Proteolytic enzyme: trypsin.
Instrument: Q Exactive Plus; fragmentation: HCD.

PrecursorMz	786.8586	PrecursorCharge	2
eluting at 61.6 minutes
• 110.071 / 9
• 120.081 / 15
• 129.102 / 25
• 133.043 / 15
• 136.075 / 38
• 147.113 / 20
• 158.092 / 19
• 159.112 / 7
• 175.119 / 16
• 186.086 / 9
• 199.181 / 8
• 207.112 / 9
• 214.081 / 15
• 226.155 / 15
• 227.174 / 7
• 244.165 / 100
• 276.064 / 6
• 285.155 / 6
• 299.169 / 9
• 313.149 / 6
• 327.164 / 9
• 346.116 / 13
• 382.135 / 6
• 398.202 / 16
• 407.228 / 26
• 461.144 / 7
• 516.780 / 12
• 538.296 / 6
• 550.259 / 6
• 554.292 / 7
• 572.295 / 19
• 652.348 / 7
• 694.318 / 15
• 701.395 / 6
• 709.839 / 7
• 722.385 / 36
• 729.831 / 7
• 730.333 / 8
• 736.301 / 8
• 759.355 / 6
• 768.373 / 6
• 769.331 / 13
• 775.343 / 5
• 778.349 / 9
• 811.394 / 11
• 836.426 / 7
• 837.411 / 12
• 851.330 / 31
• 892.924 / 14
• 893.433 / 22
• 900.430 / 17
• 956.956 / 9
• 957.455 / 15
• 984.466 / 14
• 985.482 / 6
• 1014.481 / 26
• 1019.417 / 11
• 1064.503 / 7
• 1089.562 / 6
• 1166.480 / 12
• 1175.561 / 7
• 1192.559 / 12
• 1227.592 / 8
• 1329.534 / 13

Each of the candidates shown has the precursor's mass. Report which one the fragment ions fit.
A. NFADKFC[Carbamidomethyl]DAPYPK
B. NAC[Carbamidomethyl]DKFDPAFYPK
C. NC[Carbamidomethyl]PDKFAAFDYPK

B, that is, NAC[Carbamidomethyl]DKFDPAFYPK.

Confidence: very strong
Matched peaks:
  120.081 imm(F)
  129.102 y1-H2O
  133.043 imm(C(cam))
  136.075 imm(Y)
  147.113 y1
  158.092 a2
  186.086 b2
  226.155 y2-H2O
  244.165 y2
  276.064 internal C[Carbamidomethyl]D
  346.116 b3
  407.228 y3
  461.144 b4
  554.292 y4
  694.318 y11++
  722.385 y6
  729.831 y12++
  730.333 y12++ 13C
  736.301 b6
  778.349 precursor-NH3++
  837.411 y7
  851.330 b7
  984.466 y8
  1019.417 b9
  1166.480 b10
  1227.592 y10
  1329.534 b11